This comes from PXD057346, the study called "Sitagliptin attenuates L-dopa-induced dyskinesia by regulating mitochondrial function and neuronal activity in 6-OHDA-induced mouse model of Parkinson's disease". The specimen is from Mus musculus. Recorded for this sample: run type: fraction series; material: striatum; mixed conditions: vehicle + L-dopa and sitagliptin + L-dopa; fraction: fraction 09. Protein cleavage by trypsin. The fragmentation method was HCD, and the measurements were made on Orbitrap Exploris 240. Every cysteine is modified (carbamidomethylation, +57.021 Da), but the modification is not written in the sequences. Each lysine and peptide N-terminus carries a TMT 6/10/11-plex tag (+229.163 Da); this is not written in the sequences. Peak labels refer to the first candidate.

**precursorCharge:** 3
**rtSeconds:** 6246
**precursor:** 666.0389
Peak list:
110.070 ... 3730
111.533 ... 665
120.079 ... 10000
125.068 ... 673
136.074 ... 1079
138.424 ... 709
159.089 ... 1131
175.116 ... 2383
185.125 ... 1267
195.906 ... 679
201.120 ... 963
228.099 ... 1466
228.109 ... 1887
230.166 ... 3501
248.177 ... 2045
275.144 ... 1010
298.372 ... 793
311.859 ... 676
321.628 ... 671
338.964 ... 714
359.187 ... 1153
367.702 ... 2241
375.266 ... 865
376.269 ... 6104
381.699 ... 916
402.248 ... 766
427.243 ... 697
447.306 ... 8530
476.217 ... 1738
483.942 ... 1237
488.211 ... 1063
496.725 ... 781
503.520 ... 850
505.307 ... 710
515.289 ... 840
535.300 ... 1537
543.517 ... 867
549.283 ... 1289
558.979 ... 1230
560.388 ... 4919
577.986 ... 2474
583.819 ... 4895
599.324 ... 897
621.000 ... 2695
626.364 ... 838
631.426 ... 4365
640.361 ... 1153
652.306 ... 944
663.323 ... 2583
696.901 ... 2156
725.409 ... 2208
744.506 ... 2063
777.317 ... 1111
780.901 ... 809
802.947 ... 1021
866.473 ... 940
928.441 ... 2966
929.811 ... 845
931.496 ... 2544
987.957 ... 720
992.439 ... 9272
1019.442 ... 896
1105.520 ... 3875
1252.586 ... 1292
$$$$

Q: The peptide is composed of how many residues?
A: 14 amino acid residues.

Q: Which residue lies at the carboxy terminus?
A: Residue: lysine (K).

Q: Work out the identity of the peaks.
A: 376.269 -> y(1) +K, 447.306 -> y(2) +A, 560.388 -> y(3) +I, 631.426 -> y(4) +A, 744.506 -> y(5) +L, 402.248 -> b(2) +TA, 549.283 -> b(3) +M(ox), 663.323 -> b(4) +N, 992.439 -> b(7) +VN(deam)D, 1105.520 -> b(8) +L, 1252.586 -> b(9) +F, 599.324 -> b(4)-64, 928.441 -> b(7)-64, 185.125 -> internal-LA, 120.079 -> immonium F, 230.166 -> whole tag

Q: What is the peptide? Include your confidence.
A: TAM(ox)NVN(deam)DLFLAIAK, very high, 98%

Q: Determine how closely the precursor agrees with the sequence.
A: Expected m/z 666.0445; deviation -8.4 ppm.